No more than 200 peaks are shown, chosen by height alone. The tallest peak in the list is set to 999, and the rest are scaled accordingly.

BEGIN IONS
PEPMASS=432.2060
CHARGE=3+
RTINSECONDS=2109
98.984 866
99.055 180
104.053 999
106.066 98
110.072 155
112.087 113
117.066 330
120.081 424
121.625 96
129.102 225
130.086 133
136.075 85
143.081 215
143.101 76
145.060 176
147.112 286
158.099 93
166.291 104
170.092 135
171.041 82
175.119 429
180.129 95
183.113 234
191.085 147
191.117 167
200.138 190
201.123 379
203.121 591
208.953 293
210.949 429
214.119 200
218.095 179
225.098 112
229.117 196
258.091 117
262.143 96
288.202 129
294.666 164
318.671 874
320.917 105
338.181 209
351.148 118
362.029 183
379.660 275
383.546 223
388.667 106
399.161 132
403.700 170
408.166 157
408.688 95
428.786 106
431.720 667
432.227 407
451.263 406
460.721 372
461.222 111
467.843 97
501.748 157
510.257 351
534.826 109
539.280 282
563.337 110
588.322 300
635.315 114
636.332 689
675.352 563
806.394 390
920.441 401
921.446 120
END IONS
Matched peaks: 175.119 (y(1)), 288.202 (y(2)), 451.263 (y(3)), 588.322 (y(4)), 294.666 (y(4) 2+), 675.352 (y(5)), 338.181 (y(5) 2+), 806.394 (y(6)), 403.700 (y(6) 2+), 920.441 (y(7)), 460.721 (y(7) 2+), 510.257 (y(8) 2+), 145.060 (b(2)), 501.748 (y(8)-NH3 2+), 258.091 (b(3)-H2O), 117.066 (a(2)), 104.053 (imm(M)), 110.072 (imm(H)), 112.087 (imm(R-NH3)), 136.075 (imm(Y)), 461.222 (y(7) 2+ M+1), 921.446 (y(7) M+1)
Sequence: GSMVNMSHYLR, 0.99
Theoretical neutral mass: 1293.5958 Da
Share of listed intensity explained: 36%
Bonds covered: 9 of 10
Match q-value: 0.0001
From protein: Xylulose 5-phosphate/Fructose 6-phosphate phosphoketolase N-terminal domain-containing protein (ASPBRDRAFT_137379, A0A1L9U589)
Protein positions: 412-422
Protein's organism: Aspergillus brasiliensis

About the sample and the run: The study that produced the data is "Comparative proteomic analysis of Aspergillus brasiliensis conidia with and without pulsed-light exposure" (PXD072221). Taxonomy: Aspergillus brasiliensis CBS 101740. Experimental condition: strain: CBS 101740; material: conidia; treatment: untreated control; dose: 0 J/cm2. Digestion was done with trypsin. Spectra were acquired on Q Exactive HF.